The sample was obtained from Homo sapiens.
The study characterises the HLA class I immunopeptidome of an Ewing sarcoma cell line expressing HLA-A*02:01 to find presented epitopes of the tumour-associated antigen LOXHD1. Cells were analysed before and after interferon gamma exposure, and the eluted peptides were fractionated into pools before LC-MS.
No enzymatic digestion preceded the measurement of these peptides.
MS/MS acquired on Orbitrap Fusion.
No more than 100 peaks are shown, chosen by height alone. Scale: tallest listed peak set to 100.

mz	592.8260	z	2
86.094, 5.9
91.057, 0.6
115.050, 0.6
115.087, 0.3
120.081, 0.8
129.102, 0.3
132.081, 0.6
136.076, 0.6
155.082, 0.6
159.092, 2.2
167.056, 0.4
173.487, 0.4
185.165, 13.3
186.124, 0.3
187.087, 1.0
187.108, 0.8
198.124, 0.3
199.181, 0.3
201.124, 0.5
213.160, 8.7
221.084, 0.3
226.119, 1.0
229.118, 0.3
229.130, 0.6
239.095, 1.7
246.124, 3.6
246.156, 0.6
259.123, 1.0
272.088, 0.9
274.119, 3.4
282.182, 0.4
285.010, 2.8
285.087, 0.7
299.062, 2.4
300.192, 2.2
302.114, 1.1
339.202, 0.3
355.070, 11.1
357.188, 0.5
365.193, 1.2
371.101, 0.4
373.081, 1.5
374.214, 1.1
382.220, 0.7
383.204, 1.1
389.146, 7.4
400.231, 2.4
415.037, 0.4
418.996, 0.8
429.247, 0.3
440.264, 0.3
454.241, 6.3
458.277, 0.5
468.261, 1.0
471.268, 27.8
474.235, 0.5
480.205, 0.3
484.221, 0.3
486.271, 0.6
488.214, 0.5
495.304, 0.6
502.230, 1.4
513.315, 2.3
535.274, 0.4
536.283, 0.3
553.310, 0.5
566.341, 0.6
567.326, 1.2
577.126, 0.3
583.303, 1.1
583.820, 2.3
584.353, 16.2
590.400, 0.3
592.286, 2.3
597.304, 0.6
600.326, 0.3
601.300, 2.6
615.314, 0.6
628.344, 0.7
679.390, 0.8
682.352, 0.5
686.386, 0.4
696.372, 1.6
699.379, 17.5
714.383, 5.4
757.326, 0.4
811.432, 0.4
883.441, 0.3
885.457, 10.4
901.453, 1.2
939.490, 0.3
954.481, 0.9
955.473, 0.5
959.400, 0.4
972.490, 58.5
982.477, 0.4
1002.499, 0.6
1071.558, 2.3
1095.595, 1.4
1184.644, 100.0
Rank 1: LVSWDIPGARA (0.99)
Mods: none
Molecular formula: C54H85N15O15
Monoisotopic mass: 1183.6350 Da
Precursor error: +2.1 ppm
Bonds covered: 9 of 10
From protein: Alpha-galactosidase A (GLA, P06280)
Organism: Homo sapiens
Measured neutral mass: 1183.637 Da
Assigned peaks:
155.082 → internal PG
159.092 → imm(W)
185.165 → a(2)
187.108 → internal VS
201.124 → internal DI-CO
213.160 → b(2)
226.119 → internal PGA
229.118 → internal DI
229.130 → y(2)-NH3
246.124 → internal SW-CO
246.156 → y(2)
274.119 → internal SW
282.182 → b(3)-H2O
300.192 → b(3)
302.114 → internal WD
339.202 → internal IPGA
357.188 → y(4)-NH3
374.214 → y(4)
382.220 → internal PGAR
389.146 → internal SWD
454.241 → y(5)-NH3
458.277 → a(4)
468.261 → b(4)-H2O
471.268 → y(5)
486.271 → b(4)
488.214 → internal VSWD
502.230 → internal SWDI
567.326 → y(6)-NH3
583.820 → precursor-H2O++
584.353 → y(6)
601.300 → b(5)
682.352 → y(7)-NH3
686.386 → a(6)
696.372 → b(6)-H2O
699.379 → y(7)
714.383 → b(6)
811.432 → b(7)
885.457 → y(8)
939.490 → b(9)
954.481 → y(9)-H2O
972.490 → y(9)
1071.558 → y(10)
1095.595 → b(10)
1184.644 → precursor